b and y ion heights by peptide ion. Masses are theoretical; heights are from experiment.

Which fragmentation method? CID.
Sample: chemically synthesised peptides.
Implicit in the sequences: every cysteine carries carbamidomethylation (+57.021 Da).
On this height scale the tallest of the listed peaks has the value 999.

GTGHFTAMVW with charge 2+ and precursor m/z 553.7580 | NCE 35
159.0764 4 b2
205.0972 326 y1
216.0979 1 b3
301.1401 1 b6++
304.1656 155 y2
353.1568 7 b4
402.1789 7 b8++
435.2061 24 y3
446.2127 2 y7++
451.7131 158 b9++
474.7234 3 y8++
500.2252 12 b5
506.2432 13 y4
525.2473 31 y9++
601.2729 17 b6
607.2908 6 y5
672.3100 36 b7
754.3593 6 y6
803.3505 221 b8
891.4182 1 y7
902.4189 999 b9
948.4396 2 y8

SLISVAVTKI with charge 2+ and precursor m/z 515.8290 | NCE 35
201.1234 48 b2
260.1969 22 y2
266.1787 1 y5++
314.2074 39 b3
359.2289 1 y7++
361.2445 19 y3
401.2395 35 b4
415.7709 16 y8++
450.2816 999 b9++
460.3130 20 y4
472.3130 7 y9++
500.3079 85 b5
531.3501 32 y5
571.3450 87 b6
630.4185 10 y6
670.4134 79 b7
717.4505 46 y7
771.4611 94 b8
830.5346 48 y8
899.5560 276 b9

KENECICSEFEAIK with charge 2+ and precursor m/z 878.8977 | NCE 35
258.1448 30 b2
260.1969 62 y2
331.2340 185 y3
372.1878 39 b3
460.2766 112 y4
467.6915 4 b7++
492.2288 11 y8++
501.2303 179 b4
511.2075 4 b8++
575.7288 14 b9++
607.3450 436 y5
628.7861 38 y10++
649.2630 97 b10++
661.2610 106 b5
713.7843 154 b11++
736.3876 119 y6
749.3029 260 b12++
750.3289 43 y12++
774.3451 573 b6
805.8449 68 b13++
814.8502 201 y13++
823.4196 488 y7
934.3757 239 b7
983.4503 999 y8
1021.4077 95 b8
1096.5343 455 y9
1150.4503 527 b9
1256.5649 878 y10
1297.5188 130 b10
1385.6075 181 y11
1426.5614 342 b11
1497.5985 557 b12
1499.6505 339 y12
1610.6825 523 b13
1628.6931 287 y13

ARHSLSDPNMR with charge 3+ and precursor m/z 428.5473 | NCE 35
175.1190 16 y1
183.1059 11 b3++
226.6219 54 b4++
228.1455 20 b2
259.1312 245 y4++
283.1639 179 b5++
306.1594 21 y2
316.6447 60 y5++
326.6799 135 b6++
360.1607 14 y6++
365.2044 61 b3
384.1934 999 b7++
416.7027 174 y7++
420.2024 55 y3
452.2365 122 b4
460.2187 6 y8++
489.7412 16 b9++
517.2551 704 y4
528.7482 10 y9++
555.2615 8 b10++
565.3205 67 b5
606.7988 2 y10++
632.2820 98 y5
652.3525 31 b6
719.3141 326 y6
767.3795 84 b7
832.3982 8 y7
919.4302 3 y8
978.4752 1 b9
1056.4891 1 y9

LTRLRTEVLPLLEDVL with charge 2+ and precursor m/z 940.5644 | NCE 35
371.2401 5 b3
475.2399 2 y4
484.3242 4 b4
485.2956 5 b8++
541.8376 7 b9++
588.3239 3 y5
590.3641 11 b10++
640.4253 9 b5
646.9061 31 b11++
701.4080 1 y6
703.4481 43 b12++
741.4730 4 b6
755.4480 2 y13++
767.9694 115 b13++
798.4608 26 y7
825.4828 999 b14++
833.4985 15 y14++
870.5156 10 b7
875.0171 48 b15++
884.0223 124 y15++
911.5448 14 y8
969.5840 10 b8
1010.6132 4 y9
1082.6681 31 b9
1139.6558 2 y10
1179.7208 2 b10
1240.7035 2 y11
1292.8049 3 b11
1396.8046 4 y12
1405.8889 2 b12
1509.8887 11 y13
1534.9315 1 b13
1649.9585 1 b14
1665.9897 1 y14
1767.0375 1 y15

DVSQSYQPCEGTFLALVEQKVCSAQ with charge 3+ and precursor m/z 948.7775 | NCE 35
302.1347 11 b3
305.1456 54 y3
430.1932 34 b4
465.1762 199 y4
475.2240 8 y8++
517.2253 72 b5
524.7582 12 y9++
564.2446 112 y5
581.3002 30 y10++
673.3608 21 y12++
680.2886 151 b6
692.3396 260 y6
797.4189 56 y14++
808.3472 400 b7
820.3982 245 y7
825.9296 63 y15++
890.4509 103 y16++
905.4000 69 b8
970.4662 30 y17++
1018.9926 976 y18++
1048.5092 175 y9
1065.4305 54 b9
1083.0220 428 y19++
1141.0439 75 b20++
1161.5933 48 y10
1164.5536 168 y20++
1190.5781 999 b21++
1194.4731 40 b10
1208.0696 224 y21++
1232.6304 34 y11
1251.4946 24 b11
1270.5934 887 b22++
1272.0989 212 y22++
1314.1095 282 b23++
1315.6149 160 y23++
1345.7144 87 y12
1349.6281 889 b24++
1352.5424 35 b12
1492.7828 11 y13
1499.6107 19 b13
1593.8304 3 y14
1612.6948 25 b14
1650.8519 2 y15
1683.7319 34 b15
1779.8945 7 y16
1796.8159 26 b16
1895.8844 30 b17
1939.9252 1 y17

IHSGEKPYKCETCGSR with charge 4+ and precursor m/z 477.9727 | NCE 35
160.0899 1 y3++
175.1190 6 y1
198.1055 1 b4++
218.1186 2 b6+++
240.1052 22 y4++
251.1503 178 b2
262.1510 8 y2
290.6290 14 y5++
304.8240 3 b8+++
319.1725 67 y3
326.6743 7 b6++
338.1823 14 b3
347.5223 2 b9+++
355.1503 1 y6++
375.2007 7 b7++
395.2037 6 b4
400.8658 7 b10+++
419.8499 377 y10+++
435.1656 17 y7++
443.8800 6 b11+++
456.7323 19 b8++
462.5482 86 y11+++
477.5626 3 b12+++
479.2031 8 y4
499.2131 21 y8++
505.5624 5 y12+++
524.2463 122 b5
524.5695 122 y13+++
530.9062 17 b13+++
549.9133 3 b14+++
553.5802 999 y14+++
578.9240 6 b15+++
580.2508 60 y5
580.7448 60 y9++
599.2665 268 y15+++
629.2712 339 y10++
652.3413 35 b6
665.3165 8 b11++
693.3187 12 y11++
709.2933 16 y6
715.8403 5 b12++
757.8400 2 y12++
786.3507 10 y13++
829.8667 6 y14++
869.3240 12 y7
912.4574 1 b8
997.4190 3 y8
1257.5350 1 y10

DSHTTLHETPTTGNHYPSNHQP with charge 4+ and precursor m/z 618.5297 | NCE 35
191.0977 2 y3++
203.0663 14 b2
221.0901 3 b4++
244.1292 30 y2
248.1192 3 y4++
327.1509 49 y8+++
328.1559 19 b6++
340.1252 78 b3
340.1616 78 y6++
341.4894 25 b9+++
365.1652 26 y9+++
381.1881 19 y3
396.6854 145 b7++
421.6932 52 y7++
441.1729 41 b4
441.2055 41 b12+++
451.5374 21 y12+++
460.2126 50 b13+++
461.2067 406 b8++
483.8884 97 y13+++
490.2227 63 y8++
495.2310 39 y4
498.2269 32 b14+++
511.7305 357 b9++
517.5709 37 y14+++
542.2205 70 b5
543.9133 999 b15+++
547.2441 190 y9++
560.2569 75 b10++
575.7549 89 y10++
582.2631 54 y5
598.2677 431 b16+++
626.2787 24 y11++
630.6186 39 b17+++
643.9661 40 y17+++
655.3046 83 b6
659.6293 91 b18+++
661.3046 77 b12++
676.8026 74 y12++
677.6487 92 y18+++
679.3158 976 y6
697.6436 133 b19+++
711.3312 203 y19+++
725.3289 631 y13++
743.3299 157 b20+++
746.8368 243 b14++
757.0175 248 y20+++
775.8528 317 y14++
792.3635 110 b7
815.3662 372 b15++
840.3741 198 y15++
842.3792 121 y7
896.8979 50 b16++
908.9035 11 y16++
921.4061 39 b8
945.4243 21 b17++
965.4456 12 y17++
979.4380 7 y8
1015.9694 3 y18++
1022.4537 55 b9
1045.9618 187 b19++
1066.4932 2 y19++
1093.4810 2 y9
1114.4912 24 b20++
1119.5065 1 b10
1150.5024 5 y10
1178.5205 3 b21++
1178.5387 3 y21++
1220.5542 1 b11
1251.5502 2 y11
1378.6233 3 b13
1492.6663 3 b14

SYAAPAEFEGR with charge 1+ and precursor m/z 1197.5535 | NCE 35
361.1830 41 y3
393.1768 28 b4
490.2296 32 b5
508.2514 907 y4
561.2667 45 b6
637.2940 150 y5
690.3093 70 b7
708.3311 42 y6
805.3839 999 y7
837.3777 92 b8
876.4210 553 y8
947.4581 517 y9
966.4203 93 b9
1023.4418 29 b10
1110.5215 131 y10